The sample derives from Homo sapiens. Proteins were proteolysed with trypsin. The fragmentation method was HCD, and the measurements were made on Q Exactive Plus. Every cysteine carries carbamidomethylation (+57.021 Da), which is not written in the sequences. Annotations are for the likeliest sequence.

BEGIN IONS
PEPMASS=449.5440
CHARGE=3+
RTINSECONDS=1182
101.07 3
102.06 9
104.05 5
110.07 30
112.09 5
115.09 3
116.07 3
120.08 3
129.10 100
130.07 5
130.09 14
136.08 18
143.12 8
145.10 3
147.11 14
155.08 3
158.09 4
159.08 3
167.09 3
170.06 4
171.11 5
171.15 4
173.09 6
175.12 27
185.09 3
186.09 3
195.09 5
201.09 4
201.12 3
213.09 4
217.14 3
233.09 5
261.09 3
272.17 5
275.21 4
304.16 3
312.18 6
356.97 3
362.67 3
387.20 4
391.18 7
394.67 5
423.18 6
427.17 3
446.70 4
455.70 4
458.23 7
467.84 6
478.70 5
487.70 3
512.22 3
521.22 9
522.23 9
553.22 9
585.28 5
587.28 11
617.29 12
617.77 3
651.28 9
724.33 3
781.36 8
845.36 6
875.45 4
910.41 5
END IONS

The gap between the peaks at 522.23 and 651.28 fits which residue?
The residue matching the gap of 129.05 is glutamate (E), residue mass 129.04.

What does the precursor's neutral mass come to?
With 1.00728 as the proton mass, (m/z − 1.00728) × 3 = 1345.610 Da.

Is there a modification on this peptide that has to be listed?
Yes, report oxidation on M9.

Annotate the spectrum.
immonium H = 110.07; y1 = 175.12; y5-CH4SO = 587.28; y5 = 651.28; immonium E = 102.06; y4 = 522.23; y9-CH4SO^2+ = 521.22; y9^2+ = 553.22; y7-CH4SO = 781.36; y4-CH4SO = 458.23; y7-CH4SO^2+ = 391.18; y7^2+ = 423.18; y7 = 845.36; immonium R-NH3 = 112.09; immonium M = 104.05; y6^2+ = 394.67; y8-H2O^2+ = 478.70; y8-CH4SO^2+ = 455.70; y1-NH3 = 158.09; y3-CH4SO = 387.20; y2 = 304.16; y8^2+ = 487.70; y6-CH4SO^2+ = 362.67

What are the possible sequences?
#1 LKMEGHEAM(ox)ER, confident, 99%

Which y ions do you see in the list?
y1, y2, y4, y5, y6, y7, y8 and y9.